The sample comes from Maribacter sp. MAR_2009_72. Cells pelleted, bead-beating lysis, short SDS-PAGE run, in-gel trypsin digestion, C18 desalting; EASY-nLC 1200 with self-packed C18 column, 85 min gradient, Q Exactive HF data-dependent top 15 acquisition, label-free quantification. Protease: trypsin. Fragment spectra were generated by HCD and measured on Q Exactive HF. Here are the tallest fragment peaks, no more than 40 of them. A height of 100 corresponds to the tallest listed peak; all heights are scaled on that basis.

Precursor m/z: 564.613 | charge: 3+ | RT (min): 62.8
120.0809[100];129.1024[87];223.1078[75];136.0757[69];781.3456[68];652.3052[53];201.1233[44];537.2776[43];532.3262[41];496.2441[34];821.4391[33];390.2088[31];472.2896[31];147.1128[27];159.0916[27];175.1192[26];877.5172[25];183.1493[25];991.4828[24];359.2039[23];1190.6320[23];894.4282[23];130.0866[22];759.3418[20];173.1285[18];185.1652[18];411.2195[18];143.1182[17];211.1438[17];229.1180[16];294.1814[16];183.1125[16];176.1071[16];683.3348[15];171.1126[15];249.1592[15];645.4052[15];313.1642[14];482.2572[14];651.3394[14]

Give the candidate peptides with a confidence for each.
EVSLAGGSPLEDFTNR (prob. 99%)

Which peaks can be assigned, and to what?
120.0809 -> Imm-F, 175.1192 -> y1, 183.1493 -> PL-CO internal, 201.1233 -> a2, 211.1438 -> PL internal, 229.1180 -> b2, 390.2088 -> y3, 411.2195 -> b4-H2O, 482.2572 -> b5-H2O, 496.2441 -> y8^2, 537.2776 -> y4, 652.3052 -> y5, 683.3348 -> b8-H2O, 781.3456 -> y6, 894.4282 -> y7, 991.4828 -> y8

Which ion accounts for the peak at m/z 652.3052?
m/z 652.3052, ion y5, the last 5 residues (DFTNR), charge 1+.

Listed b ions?
b2.

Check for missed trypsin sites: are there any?
There are none.